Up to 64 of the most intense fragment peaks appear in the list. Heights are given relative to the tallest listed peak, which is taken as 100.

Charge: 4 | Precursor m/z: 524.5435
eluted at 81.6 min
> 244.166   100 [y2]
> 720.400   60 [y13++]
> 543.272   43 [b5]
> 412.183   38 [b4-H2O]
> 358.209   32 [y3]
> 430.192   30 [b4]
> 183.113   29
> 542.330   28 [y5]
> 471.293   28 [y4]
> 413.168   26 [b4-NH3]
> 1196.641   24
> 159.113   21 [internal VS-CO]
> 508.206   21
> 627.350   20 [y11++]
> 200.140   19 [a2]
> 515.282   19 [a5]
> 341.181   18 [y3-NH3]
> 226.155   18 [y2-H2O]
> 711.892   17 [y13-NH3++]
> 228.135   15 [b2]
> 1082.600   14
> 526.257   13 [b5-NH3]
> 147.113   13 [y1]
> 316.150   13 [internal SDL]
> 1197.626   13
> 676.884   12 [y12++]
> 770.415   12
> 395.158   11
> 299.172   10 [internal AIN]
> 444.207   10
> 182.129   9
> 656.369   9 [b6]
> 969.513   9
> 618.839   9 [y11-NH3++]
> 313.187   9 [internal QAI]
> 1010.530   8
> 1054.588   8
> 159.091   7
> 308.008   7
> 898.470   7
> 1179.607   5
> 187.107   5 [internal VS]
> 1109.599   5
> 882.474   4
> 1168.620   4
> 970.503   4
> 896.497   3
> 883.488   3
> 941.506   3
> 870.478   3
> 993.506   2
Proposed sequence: QVSDLISVLREANQAINPK, probability 99%
Calculated monoisotopic mass: 2094.1433 Da | Residues whose order the peaks leave open: Q1-V2, S3-D4, L9-Q14

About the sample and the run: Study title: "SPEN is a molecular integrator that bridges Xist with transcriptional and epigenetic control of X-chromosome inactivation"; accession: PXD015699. Taxonomy: Mus musculus. Sample details: material: nuclear extract; extract: GFP-trap immunoprecipitate. Cleaved with trypsin. Fragmentation: HCD; instrument: Q Exactive HF-X.